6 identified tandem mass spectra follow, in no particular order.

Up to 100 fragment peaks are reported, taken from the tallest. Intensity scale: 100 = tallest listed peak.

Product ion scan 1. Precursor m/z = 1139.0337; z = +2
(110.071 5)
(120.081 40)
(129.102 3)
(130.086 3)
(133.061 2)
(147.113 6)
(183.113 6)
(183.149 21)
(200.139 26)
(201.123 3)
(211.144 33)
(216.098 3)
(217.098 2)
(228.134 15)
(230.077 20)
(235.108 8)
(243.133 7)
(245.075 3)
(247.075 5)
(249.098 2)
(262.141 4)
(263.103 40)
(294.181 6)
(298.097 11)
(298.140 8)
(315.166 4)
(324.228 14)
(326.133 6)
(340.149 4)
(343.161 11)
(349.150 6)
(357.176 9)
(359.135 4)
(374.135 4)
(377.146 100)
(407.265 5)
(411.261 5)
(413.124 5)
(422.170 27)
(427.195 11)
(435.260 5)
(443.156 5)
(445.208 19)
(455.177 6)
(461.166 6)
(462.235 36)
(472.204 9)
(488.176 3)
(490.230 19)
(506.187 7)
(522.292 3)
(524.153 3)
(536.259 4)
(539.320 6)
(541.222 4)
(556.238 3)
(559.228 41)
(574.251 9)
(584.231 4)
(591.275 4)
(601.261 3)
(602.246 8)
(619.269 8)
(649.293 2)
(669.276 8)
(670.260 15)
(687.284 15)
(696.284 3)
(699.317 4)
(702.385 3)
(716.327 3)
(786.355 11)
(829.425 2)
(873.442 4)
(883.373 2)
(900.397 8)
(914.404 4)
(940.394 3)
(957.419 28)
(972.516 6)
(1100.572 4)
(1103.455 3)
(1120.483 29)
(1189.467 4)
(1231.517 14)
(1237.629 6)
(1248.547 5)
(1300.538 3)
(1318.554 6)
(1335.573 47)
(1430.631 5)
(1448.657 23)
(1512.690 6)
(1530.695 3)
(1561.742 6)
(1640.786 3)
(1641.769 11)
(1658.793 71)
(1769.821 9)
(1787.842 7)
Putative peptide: FDNIEPLLSQYGNVQHC(cam)DK (almost certain)
Backbone bonds with an ion: 17 of 18
Residues the ladder does not order: F1-D2
Interpreted peaks: 147.113 = y1 +K | 262.141 = y2 +D | 422.170 = y3 +C(cam) | 559.228 = y4 +H | 687.284 = y5 +Q | 786.355 = y6 +V | 900.397 = y7 +N | 957.419 = y8 +G | 1120.483 = y9 +Y | 1248.547 = y10 +Q | 1335.573 = y11 +S | 1448.657 = y12 +L | 1561.742 = y13 +L | 1658.793 = y14 +P | 1787.842 = y15 +E | 263.103 = b2 +FD | 377.146 = b3 +N | 490.230 = b4 +I | 619.269 = b5 +E | 716.327 = b6 +P | 129.102 = y1-H2O | 130.086 = y1-NH3 | 541.222 = y4-H2O | 669.276 = y5-H2O | 670.260 = y5-NH3 | 883.373 = y7-NH3 | 940.394 = y8-NH3 | 1103.455 = y9-NH3 | 1231.517 = y10-NH3 | 1318.554 = y11-NH3 | 1640.786 = y14-H2O | 1641.769 = y14-NH3 | 1769.821 = y15-H2O | 359.135 = b3-H2O | 601.261 = b5-H2O | 602.246 = b5-NH3 | 235.108 = a2 | 349.150 = a3 | 462.235 = a4 | 591.275 = a5 | 183.113 = int(LS-H2O) | 183.149 = int(PL-CO) | 200.139 = int(NI-CO) | 201.123 = int(LS) | 211.144 = int(PL) | 216.098 = int(SQ) | 228.134 = int(NI) | 230.077 = int(DN) | 243.133 = int(IE) | 298.097 = int(HC(cam)) | 324.228 = int(PLL) | 343.161 = int(DNI) | 357.176 = int(NIE) | 411.261 = int(PLLS) | 413.124 = int(HC(cam)D) | 472.204 = int(DNIE) | 539.320 = int(PLLSQ) | 702.385 = int(PLLSQY) | 110.071 = Imm-H | 120.081 = Imm-F

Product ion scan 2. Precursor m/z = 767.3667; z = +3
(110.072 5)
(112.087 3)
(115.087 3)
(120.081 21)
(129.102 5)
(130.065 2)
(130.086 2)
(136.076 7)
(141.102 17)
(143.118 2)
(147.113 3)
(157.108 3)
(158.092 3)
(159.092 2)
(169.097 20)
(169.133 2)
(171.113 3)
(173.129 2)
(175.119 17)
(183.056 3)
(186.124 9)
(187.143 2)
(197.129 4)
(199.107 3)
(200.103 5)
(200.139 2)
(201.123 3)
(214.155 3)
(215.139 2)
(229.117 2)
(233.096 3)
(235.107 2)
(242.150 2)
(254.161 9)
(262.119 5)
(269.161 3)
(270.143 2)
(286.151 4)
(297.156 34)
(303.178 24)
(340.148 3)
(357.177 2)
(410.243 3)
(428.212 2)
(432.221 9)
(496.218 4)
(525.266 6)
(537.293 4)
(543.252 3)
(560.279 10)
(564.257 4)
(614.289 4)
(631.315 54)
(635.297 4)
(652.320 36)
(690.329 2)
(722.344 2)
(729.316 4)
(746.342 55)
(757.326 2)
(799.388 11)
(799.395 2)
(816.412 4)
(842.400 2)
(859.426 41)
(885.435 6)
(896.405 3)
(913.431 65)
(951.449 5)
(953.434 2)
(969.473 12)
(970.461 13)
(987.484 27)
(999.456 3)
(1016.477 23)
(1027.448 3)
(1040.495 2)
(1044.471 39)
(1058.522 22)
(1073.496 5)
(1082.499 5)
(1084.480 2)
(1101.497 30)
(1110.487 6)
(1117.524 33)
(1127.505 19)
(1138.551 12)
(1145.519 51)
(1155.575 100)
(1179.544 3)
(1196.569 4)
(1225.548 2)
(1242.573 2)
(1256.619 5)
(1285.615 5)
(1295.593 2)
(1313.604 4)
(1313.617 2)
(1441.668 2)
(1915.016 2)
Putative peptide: RPPWDFNMTPAQLDAQEQR (almost certain)
Backbone bonds with an ion: 16 of 18
Residues the ladder does not order: R1-P2, P3-W4
Interpreted peaks: 175.119 = y1 +R | 303.178 = y2 +Q | 432.221 = y3 +E | 560.279 = y4 +Q | 631.315 = y5 +A | 746.342 = y6 +D | 859.426 = y7 +L | 987.484 = y8 +Q | 1058.522 = y9 +A | 1155.575 = y10 +P | 1256.619 = y11 +T | 254.161 = b2 +RP | 537.293 = b4 +PW | 652.320 = b5 +D | 799.388 = b6 +F | 913.431 = b7 +N | 1044.471 = b8 +M | 1145.519 = b9 +T | 1242.573 = b10 +P | 1313.604 = b11 +A | 1441.668 = b12 +Q | 999.456 = b17(2+) | 157.108 = y1-H2O | 158.092 = y1-NH3 | 286.151 = y2-NH3 | 543.252 = y4-NH3 | 614.289 = y5-NH3 | 729.316 = y6-NH3 | 842.400 = y7-NH3 | 969.473 = y8-H2O | 970.461 = y8-NH3 | 1138.551 = y10-NH3 | 635.297 = b5-NH3 | 896.405 = b7-NH3 | 1027.448 = b8-NH3 | 1127.505 = b9-H2O | 564.257 = b9-H2O(2+) | 1225.548 = b10-NH3 | 1295.593 = b11-H2O | 885.435 = a7 | 1016.477 = a8 | 1117.524 = a9 | 1285.615 = a11 | 141.102 = int(PA-CO) | 169.097 = int(PA) | 171.113 = int(TP-CO) | 199.107 = int(TP) | 200.103 = int(AQ) | 201.123 = int(LD-CO) | 214.155 = int(QL-CO) | 229.117 = int(LD) | 233.096 = int(MT) | 242.150 = int(QL) | 262.119 = int(FN) | 270.143 = int(TPA) | 297.156 = int(PAQ) | 357.177 = int(QLD) | 410.243 = int(PAQL) | 428.212 = int(AQLD) | 496.218 = int(PPWD) | 525.266 = int(PAQLD) | 757.326 = int(PPWDFN) | 112.087 = Imm-R-NH3 | 120.081 = Imm-F | 159.092 = Imm-W

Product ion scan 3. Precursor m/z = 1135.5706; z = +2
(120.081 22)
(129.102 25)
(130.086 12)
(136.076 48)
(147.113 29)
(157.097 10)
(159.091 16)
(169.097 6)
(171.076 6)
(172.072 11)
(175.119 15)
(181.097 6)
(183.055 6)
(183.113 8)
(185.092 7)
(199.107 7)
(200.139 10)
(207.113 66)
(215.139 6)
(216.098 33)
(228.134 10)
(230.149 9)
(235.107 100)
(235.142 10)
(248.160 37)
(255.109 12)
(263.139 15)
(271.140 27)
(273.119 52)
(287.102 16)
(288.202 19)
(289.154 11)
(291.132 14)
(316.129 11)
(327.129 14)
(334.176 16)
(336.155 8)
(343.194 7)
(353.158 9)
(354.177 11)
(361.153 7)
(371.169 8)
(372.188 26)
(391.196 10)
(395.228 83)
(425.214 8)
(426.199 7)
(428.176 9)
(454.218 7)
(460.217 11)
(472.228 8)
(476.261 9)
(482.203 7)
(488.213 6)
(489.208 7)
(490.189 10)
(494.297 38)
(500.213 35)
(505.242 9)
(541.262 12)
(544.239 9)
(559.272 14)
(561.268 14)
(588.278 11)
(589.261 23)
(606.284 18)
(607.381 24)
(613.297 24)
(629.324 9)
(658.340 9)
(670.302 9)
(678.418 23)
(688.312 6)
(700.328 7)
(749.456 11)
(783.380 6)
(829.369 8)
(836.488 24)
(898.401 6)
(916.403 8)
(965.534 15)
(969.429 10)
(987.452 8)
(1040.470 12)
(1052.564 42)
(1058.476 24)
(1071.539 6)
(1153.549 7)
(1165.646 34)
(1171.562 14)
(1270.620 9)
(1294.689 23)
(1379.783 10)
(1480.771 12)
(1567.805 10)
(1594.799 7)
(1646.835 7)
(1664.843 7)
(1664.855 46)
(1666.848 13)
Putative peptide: AYVGNTPSWELSESAALVFTK (almost certain)
Backbone bonds with an ion: 19 of 20
Residues the ladder does not order: A1-Y2
Interpreted peaks: 147.113 = y1 +K | 248.160 = y2 +T | 395.228 = y3 +F | 494.297 = y4 +V | 607.381 = y5 +L | 678.418 = y6 +A | 749.456 = y7 +A | 836.488 = y8 +S | 965.534 = y9 +E | 1052.564 = y10 +S | 1165.646 = y11 +L | 1294.689 = y12 +E | 1480.771 = y13 +W | 1567.805 = y14 +S | 1664.855 = y15 +P | 235.107 = b2 +AY | 334.176 = b3 +V | 391.196 = b4 +G | 505.242 = b5 +N | 606.284 = b6 +T | 129.102 = y1-H2O | 130.086 = y1-NH3 | 230.149 = y2-H2O | 1646.835 = y15-H2O | 488.213 = b5-NH3 | 588.278 = b6-H2O | 589.261 = b6-NH3 | 207.113 = a2 | 157.097 = int(VG) | 172.072 = int(GN) | 181.097 = int(TP-H2O) | 185.092 = int(PS) | 199.107 = int(TP) | 216.098 = int(NT) | 235.142 = int(YV-CO) | 255.109 = int(GNT-H2O) | 263.139 = int(YV) | 271.140 = int(VGN) | 273.119 = int(GNT) | 316.129 = int(WE) | 343.194 = int(SAAL) | 353.158 = int(PSW-H2O) | 371.169 = int(PSW) | 372.188 = int(VGNT) | 500.213 = int(PSWE) | 613.297 = int(PSWEL) | 700.328 = int(PSWELS) | 120.081 = Imm-F | 136.076 = Imm-Y | 159.091 = Imm-W

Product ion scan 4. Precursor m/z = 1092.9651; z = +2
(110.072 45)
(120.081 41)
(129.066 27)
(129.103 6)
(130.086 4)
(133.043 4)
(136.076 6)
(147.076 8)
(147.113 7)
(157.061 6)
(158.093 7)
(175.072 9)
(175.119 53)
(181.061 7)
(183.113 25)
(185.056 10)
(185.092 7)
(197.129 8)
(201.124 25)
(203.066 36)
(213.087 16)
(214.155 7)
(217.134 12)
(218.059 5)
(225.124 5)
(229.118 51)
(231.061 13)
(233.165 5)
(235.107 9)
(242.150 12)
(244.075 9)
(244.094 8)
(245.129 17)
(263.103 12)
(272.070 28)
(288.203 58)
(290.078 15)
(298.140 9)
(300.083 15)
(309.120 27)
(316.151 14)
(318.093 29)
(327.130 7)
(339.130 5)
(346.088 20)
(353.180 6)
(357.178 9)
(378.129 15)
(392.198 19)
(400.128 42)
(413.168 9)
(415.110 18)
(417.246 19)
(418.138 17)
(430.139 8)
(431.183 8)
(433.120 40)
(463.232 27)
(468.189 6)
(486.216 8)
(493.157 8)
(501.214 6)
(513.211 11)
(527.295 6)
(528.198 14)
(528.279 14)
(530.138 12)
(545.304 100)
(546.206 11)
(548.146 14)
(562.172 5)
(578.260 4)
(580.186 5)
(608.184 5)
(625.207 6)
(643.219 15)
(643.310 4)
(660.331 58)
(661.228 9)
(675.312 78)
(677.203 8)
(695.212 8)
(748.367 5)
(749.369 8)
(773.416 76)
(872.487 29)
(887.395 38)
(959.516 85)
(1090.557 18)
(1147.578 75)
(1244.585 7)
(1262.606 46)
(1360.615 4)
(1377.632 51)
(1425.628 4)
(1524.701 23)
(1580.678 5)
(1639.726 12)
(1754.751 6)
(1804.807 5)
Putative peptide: LDSDDDFDDGMSVLDQELR (almost certain)
Backbone bonds with an ion: 17 of 18
Residues the ladder does not order: L1-D2
Interpreted peaks: 175.119 = y1 +R | 288.203 = y2 +L | 417.246 = y3 +E | 545.304 = y4 +Q | 660.331 = y5 +D | 773.416 = y6 +L | 872.487 = y7 +V | 959.516 = y8 +S | 1090.557 = y9 +M | 1147.578 = y10 +G | 1262.606 = y11 +D | 1377.632 = y12 +D | 1524.701 = y13 +F | 1639.726 = y14 +D | 1754.751 = y15 +D | 229.118 = b2 +LD | 316.151 = b3 +S | 546.206 = b5 +DD | 661.228 = b6 +D | 158.093 = y1-NH3 | 527.295 = y4-H2O | 528.279 = y4-NH3 | 643.310 = y5-NH3 | 1244.585 = y11-H2O | 1360.615 = y12-NH3 | 298.140 = b3-H2O | 413.168 = b4-H2O | 528.198 = b5-H2O | 643.219 = b6-H2O | 201.124 = a2 | 175.072 = int(DS-CO) | 185.056 = int(DS-H2O) | 203.066 = int(DS) | 231.061 = int(DD) | 235.107 = int(DF-CO) | 244.094 = int(DQ) | 263.103 = int(DF) | 300.083 = int(DSD-H2O) | 318.093 = int(DSD) | 346.088 = int(DDD) | 357.178 = int(LDQ) | 378.129 = int(DDF) | 433.120 = int(DSDD) | 486.216 = int(LDQE) | 493.157 = int(DDDF) | 120.081 = Imm-F

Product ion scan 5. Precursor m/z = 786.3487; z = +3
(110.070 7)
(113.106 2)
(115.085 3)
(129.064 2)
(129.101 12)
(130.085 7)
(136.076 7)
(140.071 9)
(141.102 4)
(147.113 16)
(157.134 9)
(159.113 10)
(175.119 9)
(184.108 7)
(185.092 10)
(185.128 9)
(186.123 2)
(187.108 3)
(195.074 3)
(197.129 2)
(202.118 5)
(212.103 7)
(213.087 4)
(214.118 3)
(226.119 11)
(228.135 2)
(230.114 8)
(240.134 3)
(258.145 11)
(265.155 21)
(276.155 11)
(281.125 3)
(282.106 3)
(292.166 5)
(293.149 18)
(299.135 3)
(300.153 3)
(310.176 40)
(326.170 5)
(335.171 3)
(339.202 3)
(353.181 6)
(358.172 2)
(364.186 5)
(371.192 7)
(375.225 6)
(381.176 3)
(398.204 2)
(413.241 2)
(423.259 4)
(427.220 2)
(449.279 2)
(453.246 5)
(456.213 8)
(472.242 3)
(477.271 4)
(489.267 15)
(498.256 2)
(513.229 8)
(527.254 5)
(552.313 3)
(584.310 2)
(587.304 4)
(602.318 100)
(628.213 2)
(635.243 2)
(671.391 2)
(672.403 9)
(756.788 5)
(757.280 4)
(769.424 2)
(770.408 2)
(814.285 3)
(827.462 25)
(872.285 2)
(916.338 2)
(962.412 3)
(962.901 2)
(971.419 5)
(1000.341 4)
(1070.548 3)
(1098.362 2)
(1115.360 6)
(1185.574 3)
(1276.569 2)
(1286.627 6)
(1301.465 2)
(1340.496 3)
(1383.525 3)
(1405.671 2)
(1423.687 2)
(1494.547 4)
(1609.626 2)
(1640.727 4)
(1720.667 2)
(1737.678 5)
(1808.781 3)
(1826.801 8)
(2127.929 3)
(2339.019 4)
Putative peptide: QTSVDGEC(cam)GHTDNEPQINVEK (almost certain)
Backbone bonds with an ion: 13 of 20
Residues the ladder does not order: Q1-T2, S3-V4, G6-E7, C8-G9, N13-E14, P15-I17
Interpreted peaks: 147.113 = y1 +K | 276.155 = y2 +E | 375.225 = y3 +V | 489.267 = y4 +N | 827.462 = y7 +PQI | 1070.548 = y9 +NE | 1185.574 = y10 +D | 1286.627 = y11 +T | 1423.687 = y12 +H | 1640.727 = y14 +C(cam)G | 1826.801 = y16 +GE | 971.419 = y17(2+) +D | 2127.929 = y19 +SV | 230.114 = b2 +QT | 129.101 = y1-H2O | 130.085 = y1-NH3 | 258.145 = y2-H2O | 472.242 = y4-NH3 | 1405.671 = y12-H2O | 1808.781 = y16-H2O | 962.412 = y17-H2O(2+) | 962.901 = y17-NH3(2+) | 212.103 = b2-H2O | 213.087 = b2-NH3 | 299.135 = b3-H2O | 398.204 = b4-H2O | 513.229 = b5-H2O | 635.243 = b12-H2O(2+) | 1383.525 = b13-H2O | 756.788 = b14-H2O(2+) | 757.280 = b14-NH3(2+) | 1609.626 = b15-H2O | 1737.678 = b16-H2O | 202.118 = a2 | 339.202 = int(PQI) | 453.246 = int(PQIN) | 552.313 = int(PQINV) | 110.070 = Imm-H

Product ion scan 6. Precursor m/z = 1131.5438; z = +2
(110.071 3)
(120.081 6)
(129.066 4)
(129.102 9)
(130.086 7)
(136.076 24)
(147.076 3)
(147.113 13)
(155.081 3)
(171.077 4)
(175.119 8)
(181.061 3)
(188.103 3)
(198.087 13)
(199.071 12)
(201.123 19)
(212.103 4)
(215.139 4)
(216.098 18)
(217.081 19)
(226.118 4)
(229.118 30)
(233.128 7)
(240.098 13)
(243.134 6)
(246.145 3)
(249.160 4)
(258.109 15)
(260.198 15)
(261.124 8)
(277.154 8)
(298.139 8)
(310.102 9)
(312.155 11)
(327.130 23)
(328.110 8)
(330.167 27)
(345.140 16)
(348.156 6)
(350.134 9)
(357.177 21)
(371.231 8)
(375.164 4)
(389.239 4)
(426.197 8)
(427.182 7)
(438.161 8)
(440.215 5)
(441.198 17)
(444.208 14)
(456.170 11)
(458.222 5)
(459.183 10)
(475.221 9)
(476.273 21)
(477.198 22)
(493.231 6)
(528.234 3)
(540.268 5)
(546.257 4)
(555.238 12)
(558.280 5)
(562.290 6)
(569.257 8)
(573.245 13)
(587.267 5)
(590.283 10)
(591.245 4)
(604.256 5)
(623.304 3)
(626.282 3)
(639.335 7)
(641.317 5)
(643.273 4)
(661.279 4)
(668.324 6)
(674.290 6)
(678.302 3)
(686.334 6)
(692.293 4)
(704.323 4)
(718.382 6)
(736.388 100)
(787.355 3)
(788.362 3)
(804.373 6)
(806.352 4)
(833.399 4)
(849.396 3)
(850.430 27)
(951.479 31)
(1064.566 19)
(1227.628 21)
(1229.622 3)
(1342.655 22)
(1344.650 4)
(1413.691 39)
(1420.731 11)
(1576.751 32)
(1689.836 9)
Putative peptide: VEQSELYADYLTNPYSEIK (almost certain)
Backbone bonds with an ion: 17 of 18
Residues the ladder does not order: V1-E2
Interpreted peaks: 147.113 = y1 +K | 260.198 = y2 +I | 389.239 = y3 +E | 476.273 = y4 +S | 639.335 = y5 +Y | 736.388 = y6 +P | 850.430 = y7 +N | 951.479 = y8 +T | 1064.566 = y9 +L | 1227.628 = y10 +Y | 1342.655 = y11 +D | 1413.691 = y12 +A | 1576.751 = y13 +Y | 1689.836 = y14 +L | 229.118 = b2 +VE | 357.177 = b3 +Q | 444.208 = b4 +S | 573.245 = b5 +E | 686.334 = b6 +L | 849.396 = b7 +Y | 129.102 = y1-H2O | 130.086 = y1-NH3 | 371.231 = y3-H2O | 718.382 = y6-H2O | 833.399 = y7-NH3 | 426.197 = b4-H2O | 427.182 = b4-NH3 | 555.238 = b5-H2O | 668.324 = b6-H2O | 201.123 = a2 | 188.103 = int(QS-CO) | 198.087 = int(QS-H2O) | 199.071 = int(SE-H2O) | 212.103 = int(NP) | 215.139 = int(LT) | 216.098 = int(QS) | 217.081 = int(SE) | 233.128 = int(PY-CO) | 240.098 = int(EQ-H2O) | 243.134 = int(EL) | 249.160 = int(LY-CO) | 258.109 = int(EQ) | 261.124 = int(PY) | 277.154 = int(LY) | 312.155 = int(SEL-H2O) | 327.130 = int(EQS-H2O) | 330.167 = int(SEL) | 345.140 = int(EQS) | 348.156 = int(PYS) | 350.134 = int(YAD) | 375.164 = int(NPY) | 458.222 = int(QSEL) | 477.198 = int(PYSE) | 493.231 = int(SELY) | 590.283 = int(PYSEI) | 136.076 = Imm-Y

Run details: The study covers Spodoptera frugiperda and Trichoplusia ni. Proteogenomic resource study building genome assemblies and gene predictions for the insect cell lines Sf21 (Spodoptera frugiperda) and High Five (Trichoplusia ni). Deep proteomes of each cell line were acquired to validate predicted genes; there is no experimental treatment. For digestion, trypsin was used. The software merged each recognised isotope cluster into one peak at charge 1.